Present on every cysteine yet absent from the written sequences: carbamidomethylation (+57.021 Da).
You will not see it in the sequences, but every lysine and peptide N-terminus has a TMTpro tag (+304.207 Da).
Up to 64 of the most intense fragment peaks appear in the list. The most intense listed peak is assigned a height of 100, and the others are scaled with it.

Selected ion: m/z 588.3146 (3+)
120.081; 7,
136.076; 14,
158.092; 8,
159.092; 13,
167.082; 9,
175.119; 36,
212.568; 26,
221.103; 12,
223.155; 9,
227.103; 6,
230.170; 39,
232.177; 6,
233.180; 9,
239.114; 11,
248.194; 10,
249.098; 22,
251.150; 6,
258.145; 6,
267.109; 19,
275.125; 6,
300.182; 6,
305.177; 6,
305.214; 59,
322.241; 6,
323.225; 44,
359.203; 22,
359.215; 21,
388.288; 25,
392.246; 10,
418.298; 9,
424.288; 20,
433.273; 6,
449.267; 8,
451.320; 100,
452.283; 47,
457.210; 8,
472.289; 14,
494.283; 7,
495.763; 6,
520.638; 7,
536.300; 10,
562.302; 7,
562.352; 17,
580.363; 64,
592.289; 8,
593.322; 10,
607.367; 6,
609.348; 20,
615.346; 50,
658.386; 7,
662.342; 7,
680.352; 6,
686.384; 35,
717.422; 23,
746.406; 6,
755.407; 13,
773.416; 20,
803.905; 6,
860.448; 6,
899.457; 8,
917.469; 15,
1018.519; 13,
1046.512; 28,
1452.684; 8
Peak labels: {"y1+ +K": 451.32, "y2+ +E": 580.36, "y3+ +H": 717.42, "y3++": 359.22, "y6++ +SGE": 495.76, "b1+ +F": 452.28, "b2+ +Y": 615.35, "b3+ +A": 686.38, "b4+ +S": 773.42, "b5+ +S": 860.45, "b6+ +G": 917.47, "b7+ +E": 1046.51, "b8++ +H": 592.29, "y2-H2O+": 562.35, "b4-H2O+": 755.41, "b6-H2O+": 899.46, "a1+": 424.29, "a3+": 658.39, "a7+": 1018.52, "internal EH-CO": 239.11, "internal EH-H2O": 249.10, "internal EH": 267.11, "imm(F)": 120.08, "imm(Y)": 136.08, "intact tag": 305.21}
Best match: FYASSGEHEK
Conf.: 0.99
Modifications: only the fixed ones | Molecular formula: C67[13C]14H121N15[15N]4O24 | Mass error: +2.1 ppm | Cleavages seen: 9 of 9 | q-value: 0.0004 | Protein: Myoferlin (Myof, Q69ZN7) | Position in protein: 1444-1453 | Organism: Mus musculus | Precursor neutral mass: 1761.922 Da

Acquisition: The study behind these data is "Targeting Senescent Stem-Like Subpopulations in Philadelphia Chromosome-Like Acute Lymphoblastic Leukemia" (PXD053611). Sample organism: Mus musculus. Experimental condition: run type: fraction series; material: leukemia cells from xenograft; health: CRLF2-rearranged Ph-like B-cell acute lymphoblastic leukemia; treatment: ruxolitinib in vivo; extract: TiO2 phosphopeptide enrichment; mixed channels: ruxolitinib 0, 3, 7, 28, 56 days in two xenograft models; fraction: 19. Protease used: trypsin. Measured on Q Exactive HF (HCD).